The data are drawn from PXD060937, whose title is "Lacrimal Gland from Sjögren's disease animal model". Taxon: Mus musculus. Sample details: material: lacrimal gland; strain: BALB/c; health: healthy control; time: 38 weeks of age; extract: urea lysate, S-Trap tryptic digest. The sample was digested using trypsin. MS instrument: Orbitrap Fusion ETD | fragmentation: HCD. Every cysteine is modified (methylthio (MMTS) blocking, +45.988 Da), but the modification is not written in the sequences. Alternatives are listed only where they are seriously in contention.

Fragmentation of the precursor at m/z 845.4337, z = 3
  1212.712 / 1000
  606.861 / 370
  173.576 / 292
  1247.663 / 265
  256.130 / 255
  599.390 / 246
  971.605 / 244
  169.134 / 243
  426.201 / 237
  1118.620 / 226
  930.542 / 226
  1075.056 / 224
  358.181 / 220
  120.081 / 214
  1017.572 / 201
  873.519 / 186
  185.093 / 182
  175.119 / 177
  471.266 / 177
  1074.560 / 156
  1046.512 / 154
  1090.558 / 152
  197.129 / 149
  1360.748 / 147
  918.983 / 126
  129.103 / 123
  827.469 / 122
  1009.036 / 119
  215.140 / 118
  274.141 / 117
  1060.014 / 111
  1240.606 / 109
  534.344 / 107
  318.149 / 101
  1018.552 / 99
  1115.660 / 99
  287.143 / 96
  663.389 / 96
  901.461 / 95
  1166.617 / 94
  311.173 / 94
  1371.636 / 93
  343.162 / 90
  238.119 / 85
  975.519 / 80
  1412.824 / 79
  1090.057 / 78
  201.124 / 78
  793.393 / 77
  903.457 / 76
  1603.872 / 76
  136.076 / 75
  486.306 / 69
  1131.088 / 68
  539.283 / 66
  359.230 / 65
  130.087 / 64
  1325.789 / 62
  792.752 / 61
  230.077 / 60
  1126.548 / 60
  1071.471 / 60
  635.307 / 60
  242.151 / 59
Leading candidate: ASPVNDIFCQSLPGSPFKPLTLR isolated at M+1
Match confidence: 0.90
Runners-up: none
PTMs: only the fixed ones
Formula: C114H181N29O32S2
Intensity explained: 41%
Bonds covered: 11 of 22
Taxon: Mus musculus
Neutral mass: 2533.279 Da (M+1 peak)
Residues whose order the peaks leave open: A1-P3, N5-D6, F8-Q10, G14-S15, P16-K18, P19-L22
Assigned peaks:
120.081,F immonium
175.119,y1
238.119,b3-H2O
256.130,b3
311.173,int(PVN)
343.162,int(NDI)
426.201,int(PVND)
486.306,y8^2
539.283,int(PVNDI)
599.390,y5
606.861,y11^2
918.983,y16^2
971.605,y8
975.519,y17^2
1090.057,y19^2
1090.558,y19^2 M+1
1115.660,y10
1131.088,y20-NH3^2
1212.712,y11
1325.789,y12
1412.824,y13
Looks chimeric with: TTAIMADNIDKIETSGPLELFVR, 3+, precursor 845.44. Ions: b3 274.141, y4 534.344, y7 873.519, y8 930.542, y9 1017.572, y10 1118.620, y11 1247.663, y12 1360.748, y14 1603.872